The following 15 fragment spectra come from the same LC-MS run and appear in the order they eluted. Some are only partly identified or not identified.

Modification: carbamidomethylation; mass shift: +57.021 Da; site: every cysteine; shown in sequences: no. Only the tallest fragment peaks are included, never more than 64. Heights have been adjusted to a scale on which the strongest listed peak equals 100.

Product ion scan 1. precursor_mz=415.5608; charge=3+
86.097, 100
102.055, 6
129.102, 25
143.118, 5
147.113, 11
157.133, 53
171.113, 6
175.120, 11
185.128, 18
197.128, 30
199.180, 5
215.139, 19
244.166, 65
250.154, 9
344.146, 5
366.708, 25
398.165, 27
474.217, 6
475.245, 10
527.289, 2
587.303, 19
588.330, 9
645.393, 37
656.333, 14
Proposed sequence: AARDLELAQEK at M+1
Match confidence: 0.85
Taxon: Pseudomonas putida
Fragment assignments: 86.097 -> immonium L/I; 102.055 -> immonium E; 129.102 -> y1-18; 147.113 -> y1; 475.245 -> y4; 527.289 -> b5; 588.330 -> y5; 656.333 -> b6

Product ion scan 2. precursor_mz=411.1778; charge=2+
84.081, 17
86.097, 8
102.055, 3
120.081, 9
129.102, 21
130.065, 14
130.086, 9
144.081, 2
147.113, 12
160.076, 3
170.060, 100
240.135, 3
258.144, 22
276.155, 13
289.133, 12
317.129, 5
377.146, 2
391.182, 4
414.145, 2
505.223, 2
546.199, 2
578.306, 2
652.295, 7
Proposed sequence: MANNDQ[+0.9840]K
Match confidence: 0.99
Precursor mass error: +3.1 ppm; Taxon: Pseudomonas putida
Fragment assignments: 84.081 -> immonium K-17; 129.102 -> y1-18; 130.086 -> y1-17; 147.113 -> y1; 258.144 -> y2-18; 276.155 -> y2; 289.133 -> a3; 317.129 -> b3; 391.182 -> y3; 414.145 -> b4-17; 505.223 -> y4; 546.199 -> b5

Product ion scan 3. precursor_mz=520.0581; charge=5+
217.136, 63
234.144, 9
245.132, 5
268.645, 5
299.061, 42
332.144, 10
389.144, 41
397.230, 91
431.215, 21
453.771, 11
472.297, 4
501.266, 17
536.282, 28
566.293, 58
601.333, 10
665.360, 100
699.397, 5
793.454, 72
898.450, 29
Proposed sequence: HGHVVEQGDAQAIFHAPQHPYTR at M+1
Match confidence: 0.60
Fragment assignments: 268.645 -> y4^2+; 332.144 -> b3; 431.215 -> b4; 536.282 -> y4; 898.450 -> y7

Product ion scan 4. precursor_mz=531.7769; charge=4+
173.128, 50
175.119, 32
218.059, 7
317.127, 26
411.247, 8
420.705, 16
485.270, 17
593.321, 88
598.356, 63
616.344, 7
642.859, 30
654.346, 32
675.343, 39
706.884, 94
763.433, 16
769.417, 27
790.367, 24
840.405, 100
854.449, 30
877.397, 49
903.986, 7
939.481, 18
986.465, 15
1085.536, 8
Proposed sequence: VGCVIVRDGEVVGEGWHVR at M+1
Match confidence: 0.99
Taxon: Pseudomonas putida
Fragment assignments: 175.119 -> y1; 317.127 -> b3; 411.247 -> y3; 420.705 -> y7^2+; 654.346 -> y5; 675.343 -> y18^3+; 840.405 -> y7; 854.449 -> y15^2+; 903.986 -> y16^2+; 939.481 -> y8; 1085.536 -> b10

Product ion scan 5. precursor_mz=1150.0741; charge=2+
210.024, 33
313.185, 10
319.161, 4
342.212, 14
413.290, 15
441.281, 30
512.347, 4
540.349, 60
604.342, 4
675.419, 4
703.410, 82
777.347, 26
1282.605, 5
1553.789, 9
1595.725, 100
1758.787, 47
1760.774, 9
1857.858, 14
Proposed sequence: KGGVVVYPTDSAYALGCQIGDK at M+1
Match confidence: 0.90
Taxon: Pseudomonas putida
Fragment assignments: 313.185 -> internal GGVV; 319.161 -> y3; 342.212 -> b4; 441.281 -> b5; 540.349 -> b6; 675.419 -> a7; 703.410 -> b7; 777.347 -> y7; 1282.605 -> y12; 1595.725 -> y15; 1758.787 -> y16; 1857.858 -> y17

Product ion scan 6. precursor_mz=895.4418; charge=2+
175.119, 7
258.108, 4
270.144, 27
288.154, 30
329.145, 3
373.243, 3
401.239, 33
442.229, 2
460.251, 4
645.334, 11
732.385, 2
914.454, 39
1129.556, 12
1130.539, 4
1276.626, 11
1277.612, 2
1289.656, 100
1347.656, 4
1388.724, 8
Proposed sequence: AIQEAFSQPGELDIDR at M+1
Match confidence: 0.90
Taxon: Pseudomonas putida
Fragment assignments: 175.119 -> y1; 329.145 -> internal QEA; 442.229 -> b4; 914.454 -> y8; 1129.556 -> y10; 1276.626 -> y11; 1347.656 -> y12

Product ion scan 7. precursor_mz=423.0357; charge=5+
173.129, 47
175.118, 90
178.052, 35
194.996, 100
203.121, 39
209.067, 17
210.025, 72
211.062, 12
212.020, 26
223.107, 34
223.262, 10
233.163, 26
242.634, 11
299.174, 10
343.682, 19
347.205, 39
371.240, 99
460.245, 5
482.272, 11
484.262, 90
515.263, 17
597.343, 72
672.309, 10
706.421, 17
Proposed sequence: LLTHLQFPLEASYLHATR at M+1
Match confidence: 0.90
Taxon: Pseudomonas putida
Fragment assignments: 175.118 -> y1; 242.634 -> y4^2+; 299.174 -> y5^2+; 347.205 -> y3; 484.262 -> y4; 515.263 -> y9-18^2+; 597.343 -> y5; 706.421 -> b6

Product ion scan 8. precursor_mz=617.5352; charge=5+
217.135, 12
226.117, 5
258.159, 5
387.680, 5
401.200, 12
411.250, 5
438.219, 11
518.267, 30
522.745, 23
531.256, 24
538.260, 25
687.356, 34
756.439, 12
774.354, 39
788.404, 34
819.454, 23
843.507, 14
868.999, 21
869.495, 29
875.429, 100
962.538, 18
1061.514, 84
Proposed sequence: VGLVGLHIVHKTEGAPQWVWSTFEHVR at M+1
Match confidence: 0.90
Taxon: Pseudomonas putida
Fragment assignments: 226.117 -> internal PQ; 411.250 -> y3; 438.219 -> y7^2+; 522.745 -> y8-17^2+; 531.256 -> y8^2+; 687.356 -> y5; 756.439 -> b15^2+; 788.404 -> y6; 868.999 -> b17^2+; 869.495 -> b17^2+ iso1; 875.429 -> y7; 1061.514 -> y8

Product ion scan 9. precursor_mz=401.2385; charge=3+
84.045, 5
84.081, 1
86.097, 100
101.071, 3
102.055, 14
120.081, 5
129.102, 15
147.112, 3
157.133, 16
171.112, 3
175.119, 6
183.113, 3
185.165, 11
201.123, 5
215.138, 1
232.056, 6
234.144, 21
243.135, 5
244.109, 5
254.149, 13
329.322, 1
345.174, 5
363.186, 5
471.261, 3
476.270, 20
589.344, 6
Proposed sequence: GWVIGVLLESK at M+1
Match confidence: 0.99
Taxon: Pseudomonas putida
Fragment assignments: 84.045 -> immonium E-18; 84.081 -> immonium K-17; 86.097 -> immonium L/I; 102.055 -> immonium E; 129.102 -> y1-18; 147.112 -> y1; 171.112 -> internal IG; 215.138 -> internal LE-28; 234.144 -> y2; 243.135 -> internal LE; 244.109 -> b2; 345.174 -> y3-18; 363.186 -> y3; 476.270 -> y4

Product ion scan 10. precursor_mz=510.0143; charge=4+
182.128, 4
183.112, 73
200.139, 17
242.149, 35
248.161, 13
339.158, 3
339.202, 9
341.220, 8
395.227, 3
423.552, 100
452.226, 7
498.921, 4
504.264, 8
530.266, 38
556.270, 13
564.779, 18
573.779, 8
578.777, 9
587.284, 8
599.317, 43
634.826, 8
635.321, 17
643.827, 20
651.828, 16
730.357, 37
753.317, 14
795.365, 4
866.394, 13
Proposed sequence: AGLVIGTDHAAEAVMGFFTK at M+2
Match confidence: 0.90
Taxon: Pseudomonas putida
Fragment assignments: 242.149 -> b3; 248.161 -> y2; 341.220 -> b4; 395.227 -> y3; 599.317 -> y5; 730.357 -> y6

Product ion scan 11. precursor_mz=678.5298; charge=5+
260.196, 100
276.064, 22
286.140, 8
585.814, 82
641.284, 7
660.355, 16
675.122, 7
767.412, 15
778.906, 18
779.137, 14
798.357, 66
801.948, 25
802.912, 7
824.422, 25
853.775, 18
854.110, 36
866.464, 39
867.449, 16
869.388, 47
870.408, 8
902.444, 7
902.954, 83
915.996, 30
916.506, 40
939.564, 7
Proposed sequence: CDSDITHSPMFHQVEGLLIDRDINFADLK at M+2
Match confidence: 0.90
Taxon: Pseudomonas putida
Fragment assignments: 260.196 -> y2; 276.064 -> b2; 286.140 -> internal VEG; 641.284 -> internal PMFHQ; 660.355 -> y11^2+; 801.948 -> y14^2+; 824.422 -> y21^3+; 866.464 -> y15^2+; 915.996 -> y16^2+

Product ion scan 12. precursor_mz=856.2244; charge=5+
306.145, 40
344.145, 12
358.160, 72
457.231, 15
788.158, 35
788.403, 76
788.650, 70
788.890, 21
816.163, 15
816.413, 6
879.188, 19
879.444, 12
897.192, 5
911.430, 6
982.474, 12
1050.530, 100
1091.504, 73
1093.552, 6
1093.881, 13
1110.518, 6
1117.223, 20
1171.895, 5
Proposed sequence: LDEVYAAYAEPDADFDKLAAEQAKLEAILQAADGHNLER at M+3
Match confidence: 0.60
Fragment assignments: 306.145 -> internal YAA; 344.145 -> internal DEV; 358.160 -> b3; 457.231 -> b4; 816.413 -> y15-18^2+; 911.430 -> y8; 982.474 -> y9; 1050.530 -> y29^3+; 1093.552 -> y30^3+; 1093.881 -> y30^3+ iso1; 1110.518 -> y10; 1117.223 -> y31^3+

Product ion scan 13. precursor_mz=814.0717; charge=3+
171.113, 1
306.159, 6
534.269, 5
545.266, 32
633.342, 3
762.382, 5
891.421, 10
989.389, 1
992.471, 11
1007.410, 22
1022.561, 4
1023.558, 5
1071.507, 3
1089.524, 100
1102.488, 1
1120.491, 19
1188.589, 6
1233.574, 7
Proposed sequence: LAGM[+15.9949]EDGFGEILVPTEEVVEMR at M+3
Match confidence: 0.90
Taxon: Pseudomonas putida
Fragment assignments: 306.159 -> y2; 534.269 -> y4; 545.266 -> y9^2+; 633.342 -> y5; 762.382 -> y6; 891.421 -> y7; 992.471 -> y8; 1071.507 -> y9-18; 1089.524 -> y9; 1188.589 -> y10

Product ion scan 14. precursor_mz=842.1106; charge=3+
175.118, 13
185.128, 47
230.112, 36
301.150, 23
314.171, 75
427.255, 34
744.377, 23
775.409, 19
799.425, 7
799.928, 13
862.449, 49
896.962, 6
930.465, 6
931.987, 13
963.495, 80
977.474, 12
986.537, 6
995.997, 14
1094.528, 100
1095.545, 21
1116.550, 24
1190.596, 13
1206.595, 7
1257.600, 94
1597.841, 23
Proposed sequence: TQALEQALAPALSLADSVDGFLHR at M+1
Match confidence: 0.90
Taxon: Pseudomonas putida
Fragment assignments: 175.118 -> y1; 230.112 -> b2; 301.150 -> b3; 314.171 -> internal ALE; 744.377 -> y6; 799.425 -> y15^2+; 799.928 -> y15^2+ iso1; 930.465 -> y8; 1116.550 -> y10; 1597.841 -> y15

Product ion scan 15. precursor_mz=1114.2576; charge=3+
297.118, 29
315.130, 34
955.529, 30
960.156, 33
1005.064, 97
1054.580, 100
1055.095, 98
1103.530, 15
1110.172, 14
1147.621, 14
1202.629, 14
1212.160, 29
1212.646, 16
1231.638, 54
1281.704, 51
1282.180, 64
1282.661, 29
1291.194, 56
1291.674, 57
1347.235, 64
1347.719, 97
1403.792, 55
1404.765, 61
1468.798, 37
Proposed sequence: MPLRVFNMNKPGALLNIVVGGAEGTLIEEGQA at M+2
Match confidence: 0.30
Competing matches: MPLRVFNMNKPGALLNIVVGGAEGTLIEEGEA at M+1 [0.25]
More than one sequence is compatible with the scan.
Fragment assignments (top candidate): 297.118 -> internal EGQ-18; 315.130 -> internal EGQ; 955.529 -> b17^2+; 1005.064 -> b18^2+; 1054.580 -> b19^2+; 1103.530 -> b9; 1231.638 -> b10; 1281.704 -> b25-18^2+; 1282.180 -> b25-17^2+; 1347.235 -> b26^2+; 1403.792 -> b27^2+

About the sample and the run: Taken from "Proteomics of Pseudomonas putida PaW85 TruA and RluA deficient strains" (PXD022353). Taxonomy: Pseudomonas putida KT2440. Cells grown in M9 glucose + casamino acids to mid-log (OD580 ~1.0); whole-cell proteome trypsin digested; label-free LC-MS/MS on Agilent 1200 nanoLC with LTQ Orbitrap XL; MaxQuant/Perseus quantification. Conditions of this sample: strain: PaW85 (KT2440 isogenic); material: whole cells; genotype: wild type; medium: M9 glucose + casamino acids; time: mid-log phase. Enzyme used for proteolysis: trypsin. What were the spectra measured on? LTQ Orbitrap XL.